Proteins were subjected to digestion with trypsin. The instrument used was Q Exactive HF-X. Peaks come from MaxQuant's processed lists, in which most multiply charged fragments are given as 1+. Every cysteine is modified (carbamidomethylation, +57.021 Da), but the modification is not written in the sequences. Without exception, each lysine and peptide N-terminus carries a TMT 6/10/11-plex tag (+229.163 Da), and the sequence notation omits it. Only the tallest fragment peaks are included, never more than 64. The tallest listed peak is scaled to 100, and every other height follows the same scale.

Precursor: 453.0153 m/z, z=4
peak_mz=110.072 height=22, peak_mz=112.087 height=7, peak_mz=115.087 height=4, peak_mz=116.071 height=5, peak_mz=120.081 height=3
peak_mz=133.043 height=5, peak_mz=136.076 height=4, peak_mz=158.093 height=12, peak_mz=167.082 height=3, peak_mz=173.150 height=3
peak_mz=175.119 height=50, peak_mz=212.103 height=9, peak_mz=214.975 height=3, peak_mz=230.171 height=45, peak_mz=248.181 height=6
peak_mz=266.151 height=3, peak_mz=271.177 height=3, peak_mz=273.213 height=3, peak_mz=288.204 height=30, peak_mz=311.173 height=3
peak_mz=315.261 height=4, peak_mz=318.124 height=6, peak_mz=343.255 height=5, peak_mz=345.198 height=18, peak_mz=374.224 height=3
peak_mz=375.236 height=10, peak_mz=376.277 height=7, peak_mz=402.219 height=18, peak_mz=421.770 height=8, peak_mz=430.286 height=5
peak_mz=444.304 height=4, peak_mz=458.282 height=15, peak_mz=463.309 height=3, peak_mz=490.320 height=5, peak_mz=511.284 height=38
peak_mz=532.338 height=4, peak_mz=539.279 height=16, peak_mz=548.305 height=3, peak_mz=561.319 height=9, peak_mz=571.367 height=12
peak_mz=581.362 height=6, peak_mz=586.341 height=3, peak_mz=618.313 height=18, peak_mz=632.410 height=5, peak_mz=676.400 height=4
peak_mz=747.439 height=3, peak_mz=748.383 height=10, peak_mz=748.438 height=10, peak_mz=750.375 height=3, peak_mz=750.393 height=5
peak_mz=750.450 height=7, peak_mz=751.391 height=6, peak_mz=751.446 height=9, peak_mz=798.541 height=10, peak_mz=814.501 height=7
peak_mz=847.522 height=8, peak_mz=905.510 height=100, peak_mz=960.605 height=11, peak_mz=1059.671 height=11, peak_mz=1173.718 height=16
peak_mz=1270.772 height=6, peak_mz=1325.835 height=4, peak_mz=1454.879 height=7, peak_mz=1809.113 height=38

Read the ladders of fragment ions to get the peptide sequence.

Precursor (4+) at m/z 453.0153: neutral mass 1808.032 Da.

The y ladder begins at 19.018 (water plus a proton) and is read from the C-terminus:
y1 175.119: +156.101 = R
y2 288.204: +113.085 = L/I
y3 375.236: +87.032 = S
y5 847.522: +472.286 = maybe D + K(+229.16); order not shown
y6 960.605: +113.083 = L/I
y7 1059.671: +99.066 = V
y8 1173.718: +114.047 = N
y9 1270.772: +97.054 = P
What is left from the last y ion to MH+: 538.27 = an unassigned stretch

Stepping through the b ions from the N-terminus, beginning from a proton (1.007):
b1 345.198: +344.191 = D with the terminal +229.16
b2 402.219: +57.021 = G
b3 539.279: +137.060 = H
b5 750.375: +211.096 = maybe N + P; order not shown

Combined: DGHPNVL[472.286 Da]SLR. These steps give only the mass of each gap. Each L may be isoleucine.

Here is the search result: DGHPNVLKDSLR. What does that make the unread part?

The gap of 472.286 is K(tmt)D, calculated 472.285.
Peptide mass: 1808.031 Da (calculated).

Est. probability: 0.99
Interpreted peaks: 175.119 y1; 288.204 y2; 375.236 y3; 847.522 y5; 960.605 y6; 1059.671 y7; 1173.718 y8; 1270.772 y9; 345.198 b1; 402.219 b2; 539.279 b3; 750.375 b5; 158.093 y1-NH3; 271.177 y2-NH3; 374.224 a2; 511.284 a3; 212.103 int PN; 311.173 int PNV; 110.072 immonium H; 112.087 immonium R-NH3; 230.171 whole tag